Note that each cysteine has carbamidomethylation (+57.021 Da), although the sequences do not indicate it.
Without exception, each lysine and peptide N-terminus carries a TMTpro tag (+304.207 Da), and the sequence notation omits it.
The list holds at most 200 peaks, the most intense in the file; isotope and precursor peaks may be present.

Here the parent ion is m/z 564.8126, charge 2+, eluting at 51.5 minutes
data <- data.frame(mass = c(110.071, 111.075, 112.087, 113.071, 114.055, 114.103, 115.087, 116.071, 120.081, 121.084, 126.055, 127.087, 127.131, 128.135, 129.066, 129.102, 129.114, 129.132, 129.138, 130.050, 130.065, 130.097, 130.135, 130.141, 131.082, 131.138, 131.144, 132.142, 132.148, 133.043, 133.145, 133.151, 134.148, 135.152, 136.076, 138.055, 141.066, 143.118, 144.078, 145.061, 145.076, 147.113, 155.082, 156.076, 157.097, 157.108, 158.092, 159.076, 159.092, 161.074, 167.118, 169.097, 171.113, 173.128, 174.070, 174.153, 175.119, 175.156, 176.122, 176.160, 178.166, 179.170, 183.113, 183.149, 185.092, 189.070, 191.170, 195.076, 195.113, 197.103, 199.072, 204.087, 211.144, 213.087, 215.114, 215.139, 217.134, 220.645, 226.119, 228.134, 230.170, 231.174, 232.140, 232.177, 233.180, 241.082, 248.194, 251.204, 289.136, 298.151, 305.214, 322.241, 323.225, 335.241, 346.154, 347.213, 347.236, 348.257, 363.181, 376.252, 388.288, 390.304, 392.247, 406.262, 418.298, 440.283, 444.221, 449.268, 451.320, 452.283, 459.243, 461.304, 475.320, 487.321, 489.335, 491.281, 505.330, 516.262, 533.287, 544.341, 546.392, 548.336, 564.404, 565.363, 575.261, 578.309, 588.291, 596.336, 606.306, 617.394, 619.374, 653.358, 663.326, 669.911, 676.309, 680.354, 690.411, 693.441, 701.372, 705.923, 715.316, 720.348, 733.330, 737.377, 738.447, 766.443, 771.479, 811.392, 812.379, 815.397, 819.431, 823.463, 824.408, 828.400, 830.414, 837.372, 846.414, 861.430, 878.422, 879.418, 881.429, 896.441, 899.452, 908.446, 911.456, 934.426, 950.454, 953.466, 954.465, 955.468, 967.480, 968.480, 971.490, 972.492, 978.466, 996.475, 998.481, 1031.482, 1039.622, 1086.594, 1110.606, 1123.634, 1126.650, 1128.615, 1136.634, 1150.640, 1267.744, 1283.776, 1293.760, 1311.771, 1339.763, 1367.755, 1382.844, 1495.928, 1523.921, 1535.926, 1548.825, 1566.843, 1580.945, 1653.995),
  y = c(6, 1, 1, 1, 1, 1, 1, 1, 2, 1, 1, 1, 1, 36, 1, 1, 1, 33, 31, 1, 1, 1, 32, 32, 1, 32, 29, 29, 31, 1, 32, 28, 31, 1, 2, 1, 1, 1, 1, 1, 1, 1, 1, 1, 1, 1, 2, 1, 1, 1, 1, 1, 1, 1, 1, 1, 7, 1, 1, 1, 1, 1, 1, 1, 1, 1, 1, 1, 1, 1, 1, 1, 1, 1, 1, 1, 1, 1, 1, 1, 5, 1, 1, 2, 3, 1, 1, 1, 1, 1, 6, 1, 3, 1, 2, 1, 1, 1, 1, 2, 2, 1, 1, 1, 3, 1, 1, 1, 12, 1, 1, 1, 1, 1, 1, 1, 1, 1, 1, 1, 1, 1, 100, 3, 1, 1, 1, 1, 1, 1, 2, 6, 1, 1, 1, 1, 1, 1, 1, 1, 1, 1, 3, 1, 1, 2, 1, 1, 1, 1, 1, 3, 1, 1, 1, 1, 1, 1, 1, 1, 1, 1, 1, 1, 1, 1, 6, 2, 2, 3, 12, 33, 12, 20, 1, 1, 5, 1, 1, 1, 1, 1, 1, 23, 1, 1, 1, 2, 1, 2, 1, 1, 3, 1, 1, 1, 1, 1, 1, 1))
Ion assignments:
m/z 175.119: y1 +R
m/z 363.181: y3 +GM
m/z 533.287: y5 +GI
m/z 680.354: y6 +F
m/z 737.377: y7 +G
m/z 392.247: b1 +S
m/z 449.268: b2 +G
m/z 596.336: b3 +F
m/z 653.358: b4 +G
m/z 766.443: b5 +I
m/z 823.463: b6 +G
m/z 157.108: y1-H2O
m/z 158.092: y1-NH3
m/z 289.136: y2-NH3
m/z 346.154: y3-NH3
m/z 459.243: y4-NH3
m/z 516.262: y5-NH3
m/z 663.326: y6-NH3
m/z 720.348: y7-NH3
m/z 738.447: a5
m/z 1128.615: parent
m/z 112.087: imm R-NH3
m/z 120.081: imm F
m/z 129.114: imm R
m/z 305.214: intact tag
m/z 127.131: reporter ion
m/z 128.135: reporter ion
m/z 129.132: reporter ion
m/z 129.138: reporter ion
m/z 130.135: reporter ion
m/z 130.141: reporter ion
m/z 131.138: reporter ion
m/z 131.144: reporter ion
m/z 132.142: reporter ion
m/z 132.148: reporter ion
m/z 133.145: reporter ion
m/z 133.151: reporter ion
m/z 134.148: reporter ion
m/z 135.152: reporter ion
m/z 121.084: imm F iso1
m/z 176.122: y1 iso1
Match: SGFGIGMR - fairly confident
Modified residues: only the fixed ones
Theoretical neutral mass: 1127.6082 Da
Matched intensity: 58%
Backbone bonds with an ion: 7 of 7
Taxon: Rattus norvegicus
Neutral mass: 1127.611 Da
Order not fixed by the main ion series: none

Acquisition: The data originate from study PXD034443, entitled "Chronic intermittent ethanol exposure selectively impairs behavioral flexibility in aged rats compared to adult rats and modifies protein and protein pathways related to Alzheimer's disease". The sample originates from Rattus norvegicus. Enzymatic digestion was performed using trypsin. Data acquired on Q Exactive HF.